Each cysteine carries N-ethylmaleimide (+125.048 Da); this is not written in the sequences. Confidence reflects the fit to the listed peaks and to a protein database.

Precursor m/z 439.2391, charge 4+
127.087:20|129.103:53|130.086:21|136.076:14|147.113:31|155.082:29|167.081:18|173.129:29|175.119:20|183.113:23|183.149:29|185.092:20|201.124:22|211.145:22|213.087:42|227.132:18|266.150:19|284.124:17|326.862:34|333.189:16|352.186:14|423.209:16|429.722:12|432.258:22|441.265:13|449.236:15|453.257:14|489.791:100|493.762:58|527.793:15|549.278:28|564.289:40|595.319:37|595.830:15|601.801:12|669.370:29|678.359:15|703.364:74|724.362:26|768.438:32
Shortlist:
  LAHNQPDPLVEQHKK | 0.90
PTMs: none
Elemental formula: C77H124N24O23
Calculated mass: 1752.9271 Da
Intensity explained: 42%
Bonds covered: 6 of 14
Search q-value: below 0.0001
Peaks accounted for: 147.11: y1, 669.37: y5, 768.44: y6, 441.27: y7^2+, 489.79: y8^2+, 326.86: y8^3+, 595.83: y10^2+, 564.29: b5, 493.76: b9^2+, 129.10: y1-H2O, 130.09: y1-NH3, 432.26: y7-H2O^2+

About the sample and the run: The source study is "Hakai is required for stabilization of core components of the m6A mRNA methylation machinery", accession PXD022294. Source species: Drosophila melanogaster. Protease used: trypsin. Acquired on Q Exactive Plus with HCD.